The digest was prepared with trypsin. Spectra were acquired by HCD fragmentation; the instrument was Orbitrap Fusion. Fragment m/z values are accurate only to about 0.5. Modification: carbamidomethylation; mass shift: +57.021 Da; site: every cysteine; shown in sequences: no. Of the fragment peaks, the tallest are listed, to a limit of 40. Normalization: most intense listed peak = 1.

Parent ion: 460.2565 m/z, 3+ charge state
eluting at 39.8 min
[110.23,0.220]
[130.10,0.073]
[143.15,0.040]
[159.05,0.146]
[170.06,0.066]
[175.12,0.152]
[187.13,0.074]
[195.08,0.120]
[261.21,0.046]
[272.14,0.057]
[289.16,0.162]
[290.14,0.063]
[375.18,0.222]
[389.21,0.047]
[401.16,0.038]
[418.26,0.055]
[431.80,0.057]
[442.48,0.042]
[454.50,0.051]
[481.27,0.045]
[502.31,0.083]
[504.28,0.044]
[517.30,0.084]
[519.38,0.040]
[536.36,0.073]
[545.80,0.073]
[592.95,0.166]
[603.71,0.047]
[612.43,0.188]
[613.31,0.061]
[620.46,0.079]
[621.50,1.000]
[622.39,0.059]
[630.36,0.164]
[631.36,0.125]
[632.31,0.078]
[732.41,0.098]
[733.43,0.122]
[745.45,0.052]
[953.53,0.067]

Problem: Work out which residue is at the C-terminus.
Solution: R, that is, arginine.

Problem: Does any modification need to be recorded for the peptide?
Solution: No.

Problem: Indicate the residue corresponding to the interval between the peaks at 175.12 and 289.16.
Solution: It works out to 114.04, which fits asparagine (N) (residue mass 114.04).

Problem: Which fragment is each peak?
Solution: 175.12 y_1 +R; 289.16 y_2 +N; 418.26 y_3 +E; 517.30 y_4 +V; 630.36 y_5 +L; 745.45 y_6 +D; 536.36 y_9²⁺ +GRL; 592.95 y_10²⁺ +I; 621.50 y_11²⁺ +G; 195.08 b_2 +HG; 261.21 b_5²⁺ +IGR; 375.18 b_7²⁺ +LD; 431.80 b_8²⁺ +L; 481.27 b_9²⁺ +V; 545.80 b_10²⁺ +E; 272.14 y_2-NH3; 401.16 y_3-NH3; 504.28 b_5-NH3; 732.41 b_7-NH3; 612.43 y_11-H2O²⁺ or y_5-H2O

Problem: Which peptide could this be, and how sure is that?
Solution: HGIGRLDLVENR
Confidence in the match: secure

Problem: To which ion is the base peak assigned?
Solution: For m/z 621.50, the assignment is y_11²⁺: the last 11 residues (GIGRLDLVENR), charge 2+.

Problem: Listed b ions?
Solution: b2, b5, b7, b8, b9 and b10.